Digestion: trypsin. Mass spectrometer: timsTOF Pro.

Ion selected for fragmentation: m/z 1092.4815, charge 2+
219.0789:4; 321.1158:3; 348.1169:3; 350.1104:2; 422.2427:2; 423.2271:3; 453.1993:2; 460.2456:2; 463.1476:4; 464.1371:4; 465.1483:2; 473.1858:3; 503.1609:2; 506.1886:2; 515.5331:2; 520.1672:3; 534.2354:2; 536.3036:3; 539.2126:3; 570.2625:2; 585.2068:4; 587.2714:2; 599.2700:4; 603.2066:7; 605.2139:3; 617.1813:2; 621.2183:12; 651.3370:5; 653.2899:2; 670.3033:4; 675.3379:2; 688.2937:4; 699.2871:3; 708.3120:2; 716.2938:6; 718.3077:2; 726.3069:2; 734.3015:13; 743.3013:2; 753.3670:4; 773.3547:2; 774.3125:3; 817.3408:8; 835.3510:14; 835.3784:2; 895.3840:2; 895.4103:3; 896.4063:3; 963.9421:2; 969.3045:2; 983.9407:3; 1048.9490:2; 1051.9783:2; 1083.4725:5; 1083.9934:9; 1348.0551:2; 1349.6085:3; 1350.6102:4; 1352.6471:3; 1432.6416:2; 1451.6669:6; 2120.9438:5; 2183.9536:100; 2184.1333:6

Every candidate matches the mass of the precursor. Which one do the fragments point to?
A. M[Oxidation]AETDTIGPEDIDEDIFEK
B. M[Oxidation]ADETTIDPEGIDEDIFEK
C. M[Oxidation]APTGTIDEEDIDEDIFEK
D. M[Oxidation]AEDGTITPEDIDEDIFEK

M[Oxidation]AEDGTITPEDIDEDIFEK (D).

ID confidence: confident
Marked peaks: b2 (219.08), b3 (348.12), y3 (423.23), b4 (463.15), internal EDID (473.19), b5 (520.17), y4 (536.30), b6-H2O (603.21), b6 (621.22), y5 (651.34), b7-CH4SO (670.30), internal PEDIDE (699.29), b7-H2O (716.29), b7 (734.30), y13-H2O++ (773.35), b8-H2O (817.34), b8 (835.35), y7 (895.41), y7 13C (896.41), precursor-H2O++ (1083.47), y11 (1349.61), y11 13C (1350.61), y12-H2O (1432.64), precursor (2183.95)